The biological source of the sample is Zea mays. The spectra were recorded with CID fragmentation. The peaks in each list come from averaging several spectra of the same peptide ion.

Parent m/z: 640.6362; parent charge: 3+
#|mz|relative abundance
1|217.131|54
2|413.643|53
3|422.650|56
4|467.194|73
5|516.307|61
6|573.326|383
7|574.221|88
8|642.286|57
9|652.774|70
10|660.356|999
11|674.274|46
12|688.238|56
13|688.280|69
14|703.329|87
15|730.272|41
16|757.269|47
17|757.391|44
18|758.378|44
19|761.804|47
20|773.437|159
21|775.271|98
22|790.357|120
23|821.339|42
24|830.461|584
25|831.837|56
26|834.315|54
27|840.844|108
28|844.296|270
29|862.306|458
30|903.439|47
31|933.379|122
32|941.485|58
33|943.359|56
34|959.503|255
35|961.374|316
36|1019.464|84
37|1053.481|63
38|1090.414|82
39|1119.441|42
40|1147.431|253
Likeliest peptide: DGDRDESSVEGISGELVR (confidence 0.99)
Modifications: none
Elemental formula: C76H126N24O34
Calculated monoisotopic mass: 1918.8868 Da
Ion assignments:
| m/z | ion |
|---|---|
| 422.650 | b8-H2O²⁺ |
| 516.307 | y4 |
| 573.326 | y5 |
| 574.221 | b11²⁺ |
| 660.356 | y6 |
| 674.274 | b13²⁺ |
| 688.238 | b6 |
| 757.269 | b7-H2O |
| 773.437 | y7 |
| 775.271 | b7 |
| 830.461 | y8 |
| 834.315 | a8 |
| 844.296 | b8-H2O |
| 862.306 | b8 |
| 933.379 | a9 |
| 941.485 | y9-H2O |
| 943.359 | b9-H2O |
| 959.503 | y9 |
| 961.374 | b9 |
| 1090.414 | b10 |
| 1119.441 | a11 |
| 1147.431 | b11 |